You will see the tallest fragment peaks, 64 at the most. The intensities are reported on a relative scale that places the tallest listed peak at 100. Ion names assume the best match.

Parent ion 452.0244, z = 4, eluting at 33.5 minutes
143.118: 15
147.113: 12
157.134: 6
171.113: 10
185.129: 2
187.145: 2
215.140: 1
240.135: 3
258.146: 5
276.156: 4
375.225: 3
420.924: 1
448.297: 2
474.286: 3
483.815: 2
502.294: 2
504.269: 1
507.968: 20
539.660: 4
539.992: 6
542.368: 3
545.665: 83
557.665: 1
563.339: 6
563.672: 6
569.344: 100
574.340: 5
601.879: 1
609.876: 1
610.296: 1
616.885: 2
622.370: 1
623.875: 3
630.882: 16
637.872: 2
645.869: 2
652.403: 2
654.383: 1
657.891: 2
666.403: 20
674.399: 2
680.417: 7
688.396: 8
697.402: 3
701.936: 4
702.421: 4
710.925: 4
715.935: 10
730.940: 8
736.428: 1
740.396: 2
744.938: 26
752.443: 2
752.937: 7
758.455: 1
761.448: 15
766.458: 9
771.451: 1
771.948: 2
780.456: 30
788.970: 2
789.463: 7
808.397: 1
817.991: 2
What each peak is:
569.34  y15^3
545.67  y14^3
507.97  y13^3
143.12  a2
761.45  y13^2
147.11  y1
171.11  b2
715.94  b13^2
752.94  y13-NH3^2
157.13  internal AL-CO
258.15  y2-H2O
276.16  y2
710.93  y12^2
375.23  y3
474.29  y12^3
752.44  y13-H2O^2
645.87  y11-NH3^2
740.40  y6
187.15  internal LT-CO
817.99  y14^2
185.13  internal AL
654.38  y11^2
601.88  b11^2
215.14  internal LT
504.27  y4
Matches: {"VALTLARLARHVEVEK": 0.99}
Modifications: none | Molecular formula: C80H141N25O22 | Monoisotopic mass: 1804.0683 Da | Precursor error: +0.1 ppm | Explained intensity: 60%

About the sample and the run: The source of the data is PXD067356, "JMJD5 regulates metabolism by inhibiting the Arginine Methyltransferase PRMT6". Species in the dataset: Homo sapiens and Mus musculus. Sample conditions: genotype: JMJD5 catalytically dead mutant. Enzymatic digestion was performed using trypsin. Mass spectrometer: Orbitrap Fusion Lumos. Fragmentation method: HCD.